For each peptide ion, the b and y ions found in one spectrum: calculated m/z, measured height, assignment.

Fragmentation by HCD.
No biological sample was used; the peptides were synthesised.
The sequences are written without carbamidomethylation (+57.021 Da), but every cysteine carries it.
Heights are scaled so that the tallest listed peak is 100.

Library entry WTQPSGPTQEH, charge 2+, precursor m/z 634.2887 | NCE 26
(156.077, 8) (y1)
(288.134, 6) (b2)
(416.193, 10) (b3)
(426.696, 22) (y8(2+))
(490.725, 10) (y9(2+))
(668.300, 11) (y6)
(755.332, 7) (y7)
(852.385, 100) (y8)

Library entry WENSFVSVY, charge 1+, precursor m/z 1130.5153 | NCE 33
(182.081, 5) (y1)
(281.150, 6) (y2)
(316.129, 100) (b2)
(430.172, 52) (b3)
(517.204, 39) (b4)
(664.273, 25) (b5)
(763.341, 14) (b6)
(850.373, 3) (b7)
(949.441, 3) (b8)

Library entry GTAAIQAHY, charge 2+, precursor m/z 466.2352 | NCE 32
(159.076, 24) (b2)
(182.081, 50) (y1)
(230.114, 16) (b3)
(301.151, 7) (b4)
(316.164, 8) (y5(2+))
(319.140, 100) (y2)
(390.177, 41) (y3)
(518.236, 47) (y4)
(631.320, 48) (y5)
(702.357, 47) (y6)
(773.394, 36) (y7)

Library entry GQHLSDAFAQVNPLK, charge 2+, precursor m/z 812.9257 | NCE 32
(147.113, 15) (y1)
(186.087, 5) (b2)
(260.197, 8) (y2)
(323.146, 100) (b3)
(357.250, 56) (y3)
(428.701, 1) (b8(2+))
(436.230, 31) (b4)
(464.220, 4) (b9(2+))
(471.293, 32) (y4)
(523.262, 11) (b5)
(528.249, 6) (b10(2+))
(570.361, 11) (y5)
(577.783, 4) (b11(2+))
(634.805, 2) (b12(2+))
(638.289, 11) (b6)
(683.331, 2) (b13(2+))
(698.420, 8) (y6)
(709.326, 15) (b7)
(720.386, 63) (y13(2+))
(739.873, 1) (b14(2+))
(769.457, 15) (y7)
(856.395, 13) (b8)
(916.525, 13) (y8)
(927.432, 12) (b9)
(987.562, 18) (y9)
(1055.490, 12) (b10)
(1102.589, 17) (y10)
(1154.559, 10) (b11)
(1189.621, 75) (y11)
(1268.602, 12) (b12)
(1302.705, 34) (y12)
(1439.764, 6) (y13)
(1478.739, 1) (b14)

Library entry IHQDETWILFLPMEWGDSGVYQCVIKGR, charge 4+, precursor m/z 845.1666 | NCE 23
(175.119, 1) (y1)
(232.140, 2) (y2)
(251.150, 1) (b2)
(360.235, 2) (y3)
(455.706, 3) (b7(2+))
(473.319, 1) (y4)
(512.248, 13) (b8(2+))
(568.790, 20) (b9(2+))
(572.388, 1) (y5)
(590.319, 1) (y10(2+))
(623.278, 1) (b5)
(633.835, 2) (y11(2+))
(642.325, 14) (b10(2+))
(661.313, 23) (y17(3+))
(691.348, 1) (y12(2+))
(698.867, 4) (b11(2+))
(699.008, 5) (y18(3+))
(719.859, 6) (y13(2+))
(724.326, 2) (b6)
(732.419, 1) (y6)
(812.899, 7) (y14(2+))
(860.477, 1) (y7)
(877.420, 6) (y15(2+))
(877.435, 6) (b14(2+))
(910.405, 12) (b7)
(942.940, 3) (y16(2+))
(991.467, 100) (y17(2+))
(998.985, 1) (b16(2+))
(1023.489, 14) (b8)
(1048.009, 10) (y18(2+))
(1049.509, 3) (b26(3+))
(1121.543, 12) (y19(2+))
(1136.573, 13) (b9)
(1178.085, 4) (y20(2+))
(1234.627, 1) (y21(2+))
(1266.662, 2) (y11)
(1283.642, 8) (b10)
(1396.726, 5) (b11)
(1438.711, 1) (y13)

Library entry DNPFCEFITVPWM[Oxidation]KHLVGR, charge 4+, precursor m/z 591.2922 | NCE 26
(175.119, 1) (y1)
(230.077, 28) (b2)
(232.140, 1) (y2)
(291.180, 1) (y5(2+))
(331.209, 2) (y3)
(380.543, 14) (y9(3+))
(413.566, 2) (y10(3+))
(428.745, 1) (y7(2+))
(444.293, 2) (y4)
(447.248, 4) (y11(3+))
(474.198, 2) (b4)
(484.943, 3) (y12(3+))
(521.784, 2) (y8(2+))
(533.966, 2) (y13(3+))
(570.311, 100) (y9(2+))
(576.980, 1) (y14(3+))
(581.352, 3) (y5)
(619.845, 10) (y10(2+))
(630.324, 11) (y15(3+))
(634.229, 1) (b5)
(670.369, 39) (y11(2+))
(679.346, 11) (y16(3+))
(709.447, 1) (y6)
(711.697, 96) (y17(3+))
(726.911, 12) (y12(2+))
(763.272, 4) (b6)
(800.445, 6) (y13(2+))
(856.482, 2) (y7)
(864.966, 5) (y14(2+))
(910.340, 6) (b7)
(944.982, 7) (y15(2+))
(1018.516, 2) (y16(2+))
(1023.424, 1) (b8)
(1124.472, 1) (b9)
(1139.614, 2) (y9)

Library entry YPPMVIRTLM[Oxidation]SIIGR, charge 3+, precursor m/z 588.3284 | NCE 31
(175.119, 2) (y1)
(232.140, 1) (y2)
(261.123, 12) (b2)
(345.224, 1) (y3)
(358.176, 1) (b3)
(403.234, 1) (y7(2+))
(458.309, 1) (y4)
(479.763, 1) (b8(2+))
(489.217, 1) (b4)
(531.808, 1) (y9(2+))
(545.341, 1) (y5)
(588.350, 10) (y10(2+))
(637.884, 7) (y11(2+))
(692.376, 1) (y6)
(703.405, 7) (y12(2+))
(751.931, 100) (y13(2+))
(800.457, 4) (y14(2+))
(906.508, 1) (y8)

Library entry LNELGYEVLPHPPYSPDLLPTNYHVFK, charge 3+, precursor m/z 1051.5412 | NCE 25
(147.113, 2) (y1)
(228.134, 51) (b2)
(294.181, 5) (y2)
(357.177, 96) (b3)
(470.261, 23) (b4)
(503.261, 17) (y8(2+))
(527.282, 11) (b5)
(530.309, 7) (y4)
(559.803, 6) (y9(2+))
(690.346, 8) (b6)
(722.385, 6) (y12(2+))
(807.415, 4) (y6)
(819.388, 12) (b7)
(918.457, 18) (b8)
(944.486, 63) (y16(2+))
(961.470, 4) (b17(2+))
(1005.515, 74) (y8)
(1013.015, 9) (y17(2+))
(1018.012, 9) (b18(2+))
(1031.541, 12) (b9)
(1061.542, 77) (y18(2+))
(1074.554, 10) (b19(2+))
(1118.083, 47) (y19(2+))
(1118.599, 82) (y9)
(1167.618, 42) (y20(2+))
(1230.626, 5) (b22(2+))
(1231.683, 9) (y10)
(1232.139, 42) (y21(2+))
(1265.652, 7) (b11)
(1313.671, 26) (y22(2+))
(1342.181, 100) (y23(2+))
(1346.710, 4) (y11)
(1398.723, 26) (y24(2+))
(1443.763, 8) (y12)
(1463.245, 16) (y25(2+))
(1887.964, 6) (y16)

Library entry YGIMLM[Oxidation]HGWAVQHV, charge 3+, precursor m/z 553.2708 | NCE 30
(118.086, 52) (y1)
(221.092, 75) (b2)
(255.145, 96) (y2)
(277.158, 13) (y5(2+))
(334.176, 32) (b3)
(383.204, 17) (y3)
(467.238, 27) (y8(2+))
(482.272, 13) (y4)
(540.756, 31) (y9(2+))
(597.298, 40) (y10(2+))
(662.818, 100) (y11(2+))
(719.360, 33) (y12(2+))
(739.389, 21) (y6)
(747.871, 77) (y13(2+))
(796.410, 25) (y7)
(933.469, 26) (y8)

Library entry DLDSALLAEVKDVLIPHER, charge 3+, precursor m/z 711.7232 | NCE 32
(175.119, 24) (y1)
(229.118, 100) (b2)
(269.640, 11) (y4(2+))
(304.162, 2) (y2)
(344.145, 10) (b3)
(431.177, 3) (b4)
(441.220, 4) (y3)
(502.214, 6) (b5)
(538.273, 87) (y4)
(553.819, 5) (y9(2+))
(603.354, 6) (y10(2+))
(615.298, 6) (b6)
(651.357, 20) (y5)
(667.875, 5) (y11(2+))
(703.394, 11) (y12(2+))
(759.936, 16) (y13(2+))
(764.441, 16) (y6)
(799.420, 3) (b8)
(816.478, 13) (y14(2+))
(851.996, 10) (y15(2+))
(863.510, 7) (y7)
(895.512, 23) (y16(2+))
(978.537, 17) (y8)
(1106.632, 14) (y9)
(1205.700, 6) (y10)
(1270.652, 5) (b12)
(1334.743, 5) (y11)
(1369.721, 5) (b13)
(1405.780, 5) (y12)
(1482.805, 3) (b14)
(1518.864, 3) (y13)

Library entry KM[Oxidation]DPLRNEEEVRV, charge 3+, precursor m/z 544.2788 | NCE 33
(118.086, 6) (y1)
(274.187, 7) (y2)
(276.138, 3) (b2)
(301.154, 1) (b5(2+))
(373.256, 16) (y3)
(379.205, 2) (b6(2+))
(391.165, 12) (b3)
(436.226, 1) (b7(2+))
(488.217, 1) (b4)
(500.748, 1) (b8(2+))
(502.298, 5) (y4)
(515.767, 2) (y8(2+))
(565.269, 2) (b9(2+))
(572.309, 6) (y9(2+))
(601.301, 1) (b5)
(620.836, 100) (y10(2+))
(629.790, 4) (b10(2+))
(631.341, 4) (y5)
(678.349, 26) (y11(2+))
(751.867, 23) (y12(2+))
(757.375, 1) (b12(2+))
(760.384, 1) (y6)
(874.427, 2) (y7)

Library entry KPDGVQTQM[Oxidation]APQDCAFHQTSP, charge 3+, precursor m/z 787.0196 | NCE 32
(116.071, 32) (y1)
(203.103, 12) (y2)
(226.155, 3) (b2)
(341.182, 4) (b3)
(363.693, 1) (b7(2+))
(427.722, 5) (b8(2+))
(497.272, 5) (b5)
(501.240, 9) (b9(2+))
(569.268, 3) (y5)
(585.285, 2) (b11(2+))
(625.330, 7) (b6)
(644.275, 6) (y11(2+))
(649.314, 6) (b12(2+))
(726.378, 4) (b7)
(787.373, 100) (y7)
(854.437, 9) (b8)
(947.404, 3) (y8)
(1001.472, 4) (b9)
(1062.431, 2) (y9)
(1072.509, 7) (b10)
(1287.542, 5) (y11)
(1297.620, 2) (b12)

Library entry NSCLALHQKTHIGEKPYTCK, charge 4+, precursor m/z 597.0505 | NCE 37
(147.113, 78) (y1)
(202.082, 31) (b2)
(307.143, 35) (y2)
(334.657, 26) (y5(2+))
(362.113, 11) (b3)
(408.191, 31) (y3)
(491.737, 12) (y8(2+))
(548.279, 10) (y9(2+))
(571.254, 29) (y4)
(576.295, 30) (y14(3+))
(613.989, 14) (y15(3+))
(616.808, 15) (y10(2+))
(637.668, 30) (y16(3+))
(659.318, 7) (b6)
(667.332, 11) (y11(2+))
(668.307, 100) (y5)
(675.363, 39) (y17(3+))
(728.707, 10) (y18(3+))
(731.380, 10) (y12(2+))
(757.717, 8) (y19(3+))
(795.409, 37) (y13(2+))
(796.402, 28) (y6)
(863.938, 23) (y14(2+))
(920.480, 17) (y15(2+))
(955.999, 19) (y16(2+))
(982.466, 49) (y8)
(1095.550, 18) (y9)
(1232.609, 11) (y10)

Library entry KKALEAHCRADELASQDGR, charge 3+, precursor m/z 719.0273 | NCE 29
(129.102, 28) (b2(2+))
(175.119, 10) (y1)
(232.140, 33) (y2)
(257.197, 15) (b2)
(328.234, 4) (b3)
(570.361, 3) (b5)
(633.295, 5) (y6)
(640.830, 10) (b11(2+))
(705.351, 7) (b12(2+))
(757.842, 13) (y13(2+))
(793.360, 22) (y14(2+))
(857.882, 23) (y15(2+))
(875.422, 7) (y8)
(914.424, 26) (y16(2+))
(949.942, 100) (y17(2+))
(962.471, 20) (b17(2+))
(1013.990, 30) (y18(2+))